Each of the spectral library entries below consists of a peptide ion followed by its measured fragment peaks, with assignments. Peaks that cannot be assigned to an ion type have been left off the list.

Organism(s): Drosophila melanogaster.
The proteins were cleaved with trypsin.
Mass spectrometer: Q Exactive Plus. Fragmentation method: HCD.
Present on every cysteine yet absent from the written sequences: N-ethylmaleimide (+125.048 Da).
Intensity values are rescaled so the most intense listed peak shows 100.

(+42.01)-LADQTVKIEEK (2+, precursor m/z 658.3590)
101.071  9 <immonium Q>
102.056  5 <immonium E>
128.107  35 <a1>
129.102  30 <y1-H2O>
130.086  7 <y1-NH3>
147.113  20 <y1>
199.144  16 <a2>
209.129  25 <b2-H2O>
227.139  13 <b2>
258.145  11 <y2-H2O>
276.155  17 <y2>
487.780  10 <y8^2>
518.282  9 <y4>
545.294  10 <y9^2>
571.276  5 <b5>
580.814  7 <y10^2>
585.314  8 <b10^2>
646.377  7 <y5>
649.355  100 <precursor-H2O^2>
652.333  6 <b6-H2O>
745.443  8 <y6>
846.496  10 <y7>
974.555  5 <y8>
1022.558  5 <b9-H2O>
1089.577  33 <y9>
1160.617  8 <y10>
Est. probability: 0.85